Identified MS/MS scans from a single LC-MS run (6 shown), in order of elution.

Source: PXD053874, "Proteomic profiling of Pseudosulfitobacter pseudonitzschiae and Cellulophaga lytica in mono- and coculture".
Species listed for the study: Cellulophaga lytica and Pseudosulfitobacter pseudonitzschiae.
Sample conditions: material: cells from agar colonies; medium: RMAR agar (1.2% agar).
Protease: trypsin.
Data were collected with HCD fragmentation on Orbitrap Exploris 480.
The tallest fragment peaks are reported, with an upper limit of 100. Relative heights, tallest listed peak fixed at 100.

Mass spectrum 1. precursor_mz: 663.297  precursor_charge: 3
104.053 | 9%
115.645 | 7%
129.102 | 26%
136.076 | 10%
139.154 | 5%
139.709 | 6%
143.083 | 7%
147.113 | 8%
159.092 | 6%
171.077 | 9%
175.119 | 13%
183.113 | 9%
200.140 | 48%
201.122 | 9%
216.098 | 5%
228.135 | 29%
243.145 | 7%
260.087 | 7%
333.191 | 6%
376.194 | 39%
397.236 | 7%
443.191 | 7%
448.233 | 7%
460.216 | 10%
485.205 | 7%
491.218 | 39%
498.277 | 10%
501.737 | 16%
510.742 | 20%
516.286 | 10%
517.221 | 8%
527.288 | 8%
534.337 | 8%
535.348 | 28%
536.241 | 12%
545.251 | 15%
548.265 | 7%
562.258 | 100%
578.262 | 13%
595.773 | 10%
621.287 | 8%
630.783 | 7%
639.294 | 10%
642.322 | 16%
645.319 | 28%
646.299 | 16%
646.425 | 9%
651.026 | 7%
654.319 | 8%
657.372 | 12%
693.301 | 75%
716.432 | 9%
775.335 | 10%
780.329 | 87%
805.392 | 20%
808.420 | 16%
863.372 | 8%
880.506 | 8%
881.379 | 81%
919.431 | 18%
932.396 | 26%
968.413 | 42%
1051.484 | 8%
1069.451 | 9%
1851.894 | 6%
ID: NLNKGDYNTSTSMADSNR
Estimated probability: 0.99
Cleavages seen: 13 of 17
Protein's organism: Cellulophaga lytica
Peak labels:
* 562.258 = y5
* 780.329 = y7
* 881.379 = y8
* 693.301 = y6
* 200.140 = a2
* 968.413 = y9
* 491.218 = y4
* 376.194 = y3
* 228.135 = b2
* 510.742 = b9^2+
* 805.392 = b7
* 919.431 = b8
* 501.737 = b9-H2O^2+
* 642.322 = b6
* 545.251 = b10-H2O^2+
* 175.119 = y1
* 460.216 = b8^2+
* 136.076 = Imm-Y
* 639.294 = b12-H2O^2+
* 595.773 = b11-H2O^2+
* 104.053 = Imm-M
* 1069.451 = y10
* 527.288 = b5
* 863.372 = y8-H2O
* 243.145 = int NK
* 216.098 = int NT

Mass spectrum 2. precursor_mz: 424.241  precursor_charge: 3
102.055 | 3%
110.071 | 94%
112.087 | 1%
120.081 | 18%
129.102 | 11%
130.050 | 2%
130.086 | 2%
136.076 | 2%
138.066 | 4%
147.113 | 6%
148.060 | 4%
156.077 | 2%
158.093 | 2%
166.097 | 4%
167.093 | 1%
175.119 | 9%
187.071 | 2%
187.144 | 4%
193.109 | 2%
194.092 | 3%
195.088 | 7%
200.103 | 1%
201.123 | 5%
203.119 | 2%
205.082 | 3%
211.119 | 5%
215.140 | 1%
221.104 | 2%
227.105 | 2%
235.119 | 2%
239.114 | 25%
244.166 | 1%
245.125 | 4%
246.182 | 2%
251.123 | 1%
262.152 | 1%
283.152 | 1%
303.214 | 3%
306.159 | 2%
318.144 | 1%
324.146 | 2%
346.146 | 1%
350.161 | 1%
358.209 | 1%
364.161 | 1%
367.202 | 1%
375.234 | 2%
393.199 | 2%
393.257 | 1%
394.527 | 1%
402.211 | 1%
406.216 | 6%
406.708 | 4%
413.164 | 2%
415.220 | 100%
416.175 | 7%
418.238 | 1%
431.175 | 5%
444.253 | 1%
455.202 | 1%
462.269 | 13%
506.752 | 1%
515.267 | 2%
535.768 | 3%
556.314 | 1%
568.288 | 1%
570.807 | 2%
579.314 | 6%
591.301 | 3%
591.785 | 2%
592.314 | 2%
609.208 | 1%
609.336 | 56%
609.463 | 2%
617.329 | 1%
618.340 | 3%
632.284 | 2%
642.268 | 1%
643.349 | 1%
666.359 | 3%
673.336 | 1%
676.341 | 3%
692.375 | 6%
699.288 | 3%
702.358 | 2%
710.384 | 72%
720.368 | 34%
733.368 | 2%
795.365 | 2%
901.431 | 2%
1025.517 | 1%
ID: LKKEESYFVK
Estimated probability: 0.90
Cleavages seen: 8 of 9
Protein's organism: Cellulophaga lytica
Peak labels:
* 120.081 = Imm-F
* 129.102 = y1-H2O
* 579.314 = y9^2+
* 147.113 = y1
* 102.055 = Imm-E
* 130.086 = y1-NH3
* 515.267 = y8^2+
* 136.076 = Imm-Y
* 901.431 = y7
* 246.182 = y2
* 570.807 = y9-NH3^2+
* 506.752 = y8-NH3^2+
* 358.209 = b6^2+
* 643.349 = y5
* 393.257 = y3
* 418.238 = p-H2O^3+
* 556.314 = y4
Probable co-eluting peptide: HTFSISR/2 at m/z 424.23, with y1 175.119, b2 239.114, y2 262.152, y3 375.234, y4 462.269, y5 609.336, b6 673.336, y6 710.384

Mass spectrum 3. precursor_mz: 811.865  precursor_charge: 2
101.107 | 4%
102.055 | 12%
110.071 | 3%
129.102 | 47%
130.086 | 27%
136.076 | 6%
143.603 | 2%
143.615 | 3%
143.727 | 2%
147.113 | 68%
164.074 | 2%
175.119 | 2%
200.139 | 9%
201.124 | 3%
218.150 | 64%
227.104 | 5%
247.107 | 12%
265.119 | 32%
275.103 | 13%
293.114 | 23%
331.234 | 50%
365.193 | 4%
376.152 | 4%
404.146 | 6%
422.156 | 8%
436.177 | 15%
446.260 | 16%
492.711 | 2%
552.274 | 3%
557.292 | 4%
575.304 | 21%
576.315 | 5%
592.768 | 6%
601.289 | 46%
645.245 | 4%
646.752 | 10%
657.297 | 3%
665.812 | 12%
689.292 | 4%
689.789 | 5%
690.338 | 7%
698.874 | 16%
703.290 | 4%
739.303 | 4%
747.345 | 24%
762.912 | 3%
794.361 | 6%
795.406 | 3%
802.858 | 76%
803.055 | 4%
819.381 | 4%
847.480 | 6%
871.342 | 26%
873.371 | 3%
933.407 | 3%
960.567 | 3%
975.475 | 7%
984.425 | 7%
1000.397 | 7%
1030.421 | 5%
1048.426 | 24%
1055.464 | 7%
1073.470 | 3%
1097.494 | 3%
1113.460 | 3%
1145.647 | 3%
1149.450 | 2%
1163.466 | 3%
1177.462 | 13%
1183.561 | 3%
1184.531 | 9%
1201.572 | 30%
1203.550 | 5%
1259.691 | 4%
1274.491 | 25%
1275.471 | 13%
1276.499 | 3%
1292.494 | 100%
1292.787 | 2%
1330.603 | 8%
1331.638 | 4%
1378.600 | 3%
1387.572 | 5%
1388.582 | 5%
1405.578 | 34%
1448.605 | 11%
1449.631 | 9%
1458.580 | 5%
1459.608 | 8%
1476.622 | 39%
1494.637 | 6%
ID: EYEPEREDEDLAK
Estimated probability: 0.99
Cleavages seen: 11 of 12
Protein's organism: Cellulophaga lytica
Peak labels:
* 1292.494 = b10
* 802.858 = p-H2O^2+
* 147.113 = y1
* 218.150 = y2
* 331.234 = y3
* 129.102 = y1-H2O
* 601.289 = y10^2+
* 1476.622 = b12
* 1405.578 = b11
* 265.119 = a2
* 1201.572 = y10
* 130.086 = y1-NH3
* 1274.491 = b10-H2O
* 747.345 = y12^2+
* 1048.426 = b8
* 293.114 = b2
* 575.304 = y5
* 446.260 = y4
* 1275.471 = b10-NH3
* 1177.462 = b9
* 275.103 = b2-H2O
* 102.055 = a1
* 665.812 = y11^2+
* 646.752 = b10^2+
* 1184.531 = y10-NH3
* 200.139 = y2-H2O
* 422.156 = b3
* 1330.603 = y11
* 975.475 = y8
* 690.338 = y6
* 592.768 = y10-NH3^2+
* 404.146 = b3-H2O
* 136.076 = Imm-Y
* 1388.582 = b11-H2O iso1
* 227.104 = int EP
* 1030.421 = b8-H2O
* 1387.572 = b11-H2O
* 819.381 = y7
* 703.290 = b11^2+
* 557.292 = y5-H2O
* 101.107 = Imm-K
* 201.124 = y2-NH3
* 1183.561 = y10-H2O
* 657.297 = y11-NH3^2+
* 933.407 = b7
Probable co-eluting peptide: VQHNNALGPYKGGLR/2 at m/z 812.44, with y1 175.119, b3 365.193, y8 847.480, y9 960.567, y11 1145.647, y12 1259.691

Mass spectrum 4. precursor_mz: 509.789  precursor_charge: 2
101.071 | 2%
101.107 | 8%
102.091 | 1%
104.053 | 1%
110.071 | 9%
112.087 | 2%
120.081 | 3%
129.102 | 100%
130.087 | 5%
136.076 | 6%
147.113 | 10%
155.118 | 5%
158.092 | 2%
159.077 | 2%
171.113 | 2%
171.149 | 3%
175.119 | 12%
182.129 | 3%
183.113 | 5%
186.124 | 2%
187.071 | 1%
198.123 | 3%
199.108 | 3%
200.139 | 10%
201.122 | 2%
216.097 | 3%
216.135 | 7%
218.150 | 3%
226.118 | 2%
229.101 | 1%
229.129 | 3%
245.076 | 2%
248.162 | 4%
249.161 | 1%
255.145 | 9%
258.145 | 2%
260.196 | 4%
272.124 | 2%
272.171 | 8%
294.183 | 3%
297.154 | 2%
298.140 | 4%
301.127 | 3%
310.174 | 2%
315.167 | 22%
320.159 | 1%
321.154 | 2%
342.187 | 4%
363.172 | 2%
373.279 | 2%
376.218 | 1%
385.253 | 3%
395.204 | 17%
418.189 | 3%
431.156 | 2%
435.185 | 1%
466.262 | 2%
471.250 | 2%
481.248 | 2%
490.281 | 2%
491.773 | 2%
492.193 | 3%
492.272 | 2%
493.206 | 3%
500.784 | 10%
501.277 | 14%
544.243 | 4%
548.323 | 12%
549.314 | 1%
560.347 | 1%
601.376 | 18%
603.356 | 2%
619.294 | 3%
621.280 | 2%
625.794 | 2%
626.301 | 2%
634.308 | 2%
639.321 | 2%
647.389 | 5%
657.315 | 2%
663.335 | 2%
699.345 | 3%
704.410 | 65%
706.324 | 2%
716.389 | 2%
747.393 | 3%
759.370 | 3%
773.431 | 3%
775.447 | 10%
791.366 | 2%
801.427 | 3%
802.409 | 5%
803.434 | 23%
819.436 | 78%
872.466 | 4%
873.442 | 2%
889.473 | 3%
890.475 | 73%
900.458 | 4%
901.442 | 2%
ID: SKSDPMLLK
Estimated probability: 0.90
Cleavages seen: 7 of 8
Protein's organism: Cellulophaga lytica
Peak labels:
* 129.102 = y1-H2O
* 803.434 = y7
* 601.376 = y5
* 501.277 = p-NH3^2+
* 500.784 = p-H2O^2+
* 147.113 = y1
* 101.107 = Imm-K
* 216.135 = b2
* 130.087 = y1-NH3
* 260.196 = y2
* 872.466 = b8
* 418.189 = b4
* 199.108 = b2-NH3
* 198.123 = b2-H2O
* 759.370 = b7
* 716.389 = y6
* 466.262 = y8^2+
* 373.279 = y3
* 104.053 = Imm-M

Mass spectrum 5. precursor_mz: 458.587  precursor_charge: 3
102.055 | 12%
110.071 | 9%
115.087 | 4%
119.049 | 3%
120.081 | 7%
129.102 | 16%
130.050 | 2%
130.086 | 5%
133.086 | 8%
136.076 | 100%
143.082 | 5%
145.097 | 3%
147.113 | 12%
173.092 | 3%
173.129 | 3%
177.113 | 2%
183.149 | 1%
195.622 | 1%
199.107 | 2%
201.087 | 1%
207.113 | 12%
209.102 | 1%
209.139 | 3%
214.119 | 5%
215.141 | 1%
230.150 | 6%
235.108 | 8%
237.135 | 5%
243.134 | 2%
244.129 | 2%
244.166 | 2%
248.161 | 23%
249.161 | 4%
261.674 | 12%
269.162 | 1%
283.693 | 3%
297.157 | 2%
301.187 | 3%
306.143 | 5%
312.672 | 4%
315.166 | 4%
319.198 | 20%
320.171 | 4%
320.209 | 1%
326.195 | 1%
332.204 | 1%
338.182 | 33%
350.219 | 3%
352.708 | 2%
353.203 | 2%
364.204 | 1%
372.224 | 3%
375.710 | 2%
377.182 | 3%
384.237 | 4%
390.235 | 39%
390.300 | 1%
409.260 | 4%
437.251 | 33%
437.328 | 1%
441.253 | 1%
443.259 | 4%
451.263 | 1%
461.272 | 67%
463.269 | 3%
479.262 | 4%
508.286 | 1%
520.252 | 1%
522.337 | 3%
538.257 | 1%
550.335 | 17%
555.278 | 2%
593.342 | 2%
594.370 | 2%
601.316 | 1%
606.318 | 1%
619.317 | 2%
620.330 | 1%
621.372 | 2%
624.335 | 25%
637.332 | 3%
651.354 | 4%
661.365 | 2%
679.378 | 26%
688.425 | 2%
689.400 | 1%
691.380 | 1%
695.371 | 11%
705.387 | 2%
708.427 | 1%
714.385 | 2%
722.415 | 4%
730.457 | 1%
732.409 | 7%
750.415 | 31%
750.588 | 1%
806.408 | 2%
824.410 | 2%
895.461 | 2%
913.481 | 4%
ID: SLHVIEAYAAATK
Estimated probability: 0.99
Cleavages seen: 10 of 12
Protein's organism: Cellulophaga lytica
Peak labels:
* 136.076 = Imm-Y
* 461.272 = y5
* 390.235 = y4
* 338.182 = b3
* 437.251 = b4
* 750.415 = b7
* 679.378 = b6
* 624.335 = y6
* 248.161 = y2
* 319.198 = y3
* 550.335 = b5
* 129.102 = y1-H2O
* 102.055 = Imm-E
* 147.113 = y1
* 207.113 = int AY-CO
* 695.371 = y7
* 110.071 = Imm-H
* 235.108 = int AY
* 732.409 = b7-H2O
* 230.150 = y2-H2O
* 130.086 = y1-NH3
* 143.082 = int AA
* 214.119 = int AAA
* 306.143 = int AYA
* 237.135 = int HV
* 312.672 = y6^2+
* 722.415 = a7
* 913.481 = b8
* 115.087 = int AA-CO
* 443.259 = y5-H2O
* 320.171 = b3-H2O
* 479.262 = int HVIE
* 315.166 = int AAAT
* 372.224 = y4-H2O
* 145.097 = int AT-CO
* 350.219 = int LHV
* 173.129 = a2
* 173.092 = int AT
* 301.187 = y3-H2O
* 209.139 = int HV-CO
* 522.337 = a5
* 377.182 = int AYAA
* 661.365 = b6-H2O
* 824.410 = y8
* 375.710 = b7^2+
* 244.129 = int AAT
* 243.134 = int IE
* 895.461 = b8-H2O
* 806.408 = y8-H2O
* 201.087 = int EA
* 195.622 = y4^2+
* 215.141 = int IE-CO

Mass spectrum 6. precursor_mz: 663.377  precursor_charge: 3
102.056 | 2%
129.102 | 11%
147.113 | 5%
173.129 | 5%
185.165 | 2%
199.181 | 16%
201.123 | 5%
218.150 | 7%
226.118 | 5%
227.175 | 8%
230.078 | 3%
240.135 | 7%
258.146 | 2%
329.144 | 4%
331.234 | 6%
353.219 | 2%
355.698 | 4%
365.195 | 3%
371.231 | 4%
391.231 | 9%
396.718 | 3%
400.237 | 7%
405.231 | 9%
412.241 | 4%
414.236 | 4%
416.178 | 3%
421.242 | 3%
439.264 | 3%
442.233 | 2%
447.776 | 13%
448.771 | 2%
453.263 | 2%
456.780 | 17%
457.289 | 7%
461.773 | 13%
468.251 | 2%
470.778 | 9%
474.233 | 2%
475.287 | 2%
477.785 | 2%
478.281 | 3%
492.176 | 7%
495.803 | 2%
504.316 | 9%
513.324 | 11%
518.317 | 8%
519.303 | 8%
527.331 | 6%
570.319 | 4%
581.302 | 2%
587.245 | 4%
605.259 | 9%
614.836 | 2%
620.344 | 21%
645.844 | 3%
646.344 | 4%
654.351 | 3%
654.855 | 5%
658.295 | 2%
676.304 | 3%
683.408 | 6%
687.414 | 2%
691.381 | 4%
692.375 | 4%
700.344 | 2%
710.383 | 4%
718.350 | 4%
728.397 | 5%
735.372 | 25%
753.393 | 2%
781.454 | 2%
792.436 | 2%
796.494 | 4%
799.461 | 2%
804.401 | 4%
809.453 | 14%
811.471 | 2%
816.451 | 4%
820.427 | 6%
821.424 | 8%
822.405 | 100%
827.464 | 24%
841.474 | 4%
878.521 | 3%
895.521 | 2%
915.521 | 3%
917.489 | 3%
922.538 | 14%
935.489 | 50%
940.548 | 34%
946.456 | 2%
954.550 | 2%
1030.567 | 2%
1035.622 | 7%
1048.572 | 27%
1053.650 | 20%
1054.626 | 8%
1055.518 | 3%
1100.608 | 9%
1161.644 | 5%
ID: EKLKNDVILISDTGMIAK
Estimated probability: 0.99
Cleavages seen: 13 of 17
Protein's organism: Cellulophaga lytica
Peak labels:
* 822.405 = y8
* 935.489 = y9
* 940.548 = b8
* 1048.572 = y10
* 735.372 = y7
* 827.464 = b7
* 620.344 = y6
* 199.181 = int IL-CO
* 922.538 = b8-H2O
* 809.453 = y15^2+
* 461.773 = b8-H2O^2+
* 129.102 = y1-H2O
* 470.778 = b8^2+
* 405.231 = b7-H2O^2+
* 227.175 = int IL
* 519.303 = y5
* 518.317 = b9-H2O^2+
* 218.150 = y2
* 240.135 = b2-H2O
* 1035.622 = b9-H2O
* 331.234 = y3
* 147.113 = y1
* 201.123 = y2-NH3
* 1161.644 = y11
* 728.397 = b6
* 710.383 = b6-H2O
* 804.401 = y8-H2O
* 371.231 = b3
* 414.236 = b7^2+
* 718.350 = y7-NH3
* 355.698 = b6-H2O^2+
* 329.144 = int NDV
* 917.489 = y9-H2O
* 230.078 = int ND
* 468.251 = y9^2+
* 442.233 = int NDVI
* 258.146 = b2
* 1030.567 = y10-H2O
* 353.219 = b3-H2O
* 102.056 = a1